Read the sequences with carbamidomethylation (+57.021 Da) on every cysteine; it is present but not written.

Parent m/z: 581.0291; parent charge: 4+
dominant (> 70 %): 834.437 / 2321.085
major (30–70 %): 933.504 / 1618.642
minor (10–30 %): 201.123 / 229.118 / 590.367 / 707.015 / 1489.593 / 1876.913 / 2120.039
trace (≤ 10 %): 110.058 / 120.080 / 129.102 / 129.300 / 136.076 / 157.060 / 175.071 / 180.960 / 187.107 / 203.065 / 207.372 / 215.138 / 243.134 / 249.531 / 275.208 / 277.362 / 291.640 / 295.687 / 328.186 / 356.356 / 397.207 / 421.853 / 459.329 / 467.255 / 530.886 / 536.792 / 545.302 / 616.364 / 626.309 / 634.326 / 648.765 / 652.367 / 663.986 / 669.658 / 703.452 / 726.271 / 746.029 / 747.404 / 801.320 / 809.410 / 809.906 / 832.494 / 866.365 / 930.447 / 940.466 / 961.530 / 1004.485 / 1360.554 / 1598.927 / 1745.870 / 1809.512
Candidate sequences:
- SDLEMQYETLQEELMALKK with a sodium ion in place of a proton (+21.982 Da); the site is not settled (confidence 90%)
Source protein: Keratin, type I cytoskeletal 9 (KRT9, P35527) | Residues: 272-290 | Measured neutral mass: 2320.087 Da
Fragment matches: 275.208: y(2) | 459.329: y(4) | 590.367: y(5) | 295.687: y(5)^2+ | 703.452: y(6) | 832.494: y(7) | 961.530: y(8) | 545.302: y(9)^2+ | 652.367: y(11)^2+ | 809.410: y(13)^2+ | 1745.870: y(14) | 1876.913: y(15) | 626.309: y(15)^3+ | 707.015: y(17)^3+ | 203.065: b(2) | 1360.554: b(11) | 1489.593: b(12) | 1618.642: b(13) | 129.102: y(1)-H2O | 536.792: y(9)-NH3^2+ | 930.447: y(15)-NH3^2+ | 175.071: a(2) | 2321.085: precursor | 136.076: Y immonium | 809.906: y(13)^2+ M+1

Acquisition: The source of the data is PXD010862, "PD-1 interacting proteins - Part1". Taxonomy: Mus musculus. The study identifies proteins interacting with the coinhibitory receptor PD-1 in primary mouse CD4+ effector T cells by affinity purification of endogenously Twin-Strep-tagged PD-1 followed by mass spectrometry. Cells from PD-1-OST knock-in mice and from wild-type control mice were left unstimulated or treated with pervanadate for 2, 5 or 15 min, in three independent biological replicates. The sample: material: CD4+ effector T cells; extract: Strep-Tactin affinity purification of PD-1 complexes. Digest: trypsin. Run on Orbitrap Fusion Lumos. Fragment peaks have been charge-reduced to 1+ wherever their charge could be determined.